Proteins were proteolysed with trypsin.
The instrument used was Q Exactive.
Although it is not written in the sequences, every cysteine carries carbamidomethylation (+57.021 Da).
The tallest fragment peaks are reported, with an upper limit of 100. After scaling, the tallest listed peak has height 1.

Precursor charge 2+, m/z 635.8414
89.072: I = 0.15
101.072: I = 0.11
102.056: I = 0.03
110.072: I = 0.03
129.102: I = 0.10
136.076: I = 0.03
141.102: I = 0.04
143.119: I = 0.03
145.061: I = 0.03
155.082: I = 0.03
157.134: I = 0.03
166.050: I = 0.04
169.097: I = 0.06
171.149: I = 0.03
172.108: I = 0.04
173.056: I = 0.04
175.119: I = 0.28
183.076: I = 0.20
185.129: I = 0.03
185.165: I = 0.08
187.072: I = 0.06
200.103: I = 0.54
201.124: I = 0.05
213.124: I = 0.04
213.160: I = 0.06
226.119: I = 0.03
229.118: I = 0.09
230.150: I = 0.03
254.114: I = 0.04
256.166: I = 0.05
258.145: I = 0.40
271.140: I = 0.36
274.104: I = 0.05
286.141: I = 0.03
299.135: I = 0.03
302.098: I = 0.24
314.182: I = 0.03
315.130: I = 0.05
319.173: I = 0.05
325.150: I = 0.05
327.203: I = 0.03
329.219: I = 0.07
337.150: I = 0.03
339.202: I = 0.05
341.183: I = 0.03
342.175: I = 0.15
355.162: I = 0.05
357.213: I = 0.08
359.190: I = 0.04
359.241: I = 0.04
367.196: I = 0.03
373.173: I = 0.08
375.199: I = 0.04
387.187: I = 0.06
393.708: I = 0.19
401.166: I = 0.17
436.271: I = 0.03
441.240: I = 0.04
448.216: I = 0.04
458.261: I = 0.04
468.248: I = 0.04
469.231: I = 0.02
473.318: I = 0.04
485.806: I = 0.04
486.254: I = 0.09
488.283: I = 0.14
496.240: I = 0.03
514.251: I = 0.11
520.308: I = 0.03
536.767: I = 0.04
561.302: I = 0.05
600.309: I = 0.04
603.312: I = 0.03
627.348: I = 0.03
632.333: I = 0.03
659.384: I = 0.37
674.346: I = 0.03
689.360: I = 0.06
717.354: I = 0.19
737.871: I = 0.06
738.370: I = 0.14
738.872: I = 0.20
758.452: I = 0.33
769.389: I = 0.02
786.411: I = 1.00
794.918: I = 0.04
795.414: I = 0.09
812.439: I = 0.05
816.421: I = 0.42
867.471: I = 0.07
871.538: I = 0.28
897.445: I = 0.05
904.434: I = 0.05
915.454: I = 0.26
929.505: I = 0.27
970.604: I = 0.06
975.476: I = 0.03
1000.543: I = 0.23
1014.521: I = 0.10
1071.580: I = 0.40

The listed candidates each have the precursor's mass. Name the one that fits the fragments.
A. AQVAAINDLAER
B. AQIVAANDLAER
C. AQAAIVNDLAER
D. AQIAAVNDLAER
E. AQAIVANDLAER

The peptide is AQAAIVNDLAER (C). Matched fragment ions of the b and y series: 8 for A, 7 for B, 12 for C, 8 for D and 9 for E.

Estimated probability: 0.99
Peak labels: 101.072 is imm Q, 102.056 is imm E, 172.108 is a2, 175.119 is y1, 183.076 is b2-NH3, 200.103 is b2, 254.114 is b3-NH3, 256.166 is int. AAI, 271.140 is b3, 314.182 is a4, 325.150 is b4-NH3, 327.203 is int. IVN, 342.175 is b4, 375.199 is y3, 488.283 is y4, 603.312 is y5, 717.354 is y6, 816.421 is y7, 929.505 is y8, 1000.543 is y9, 1071.580 is y10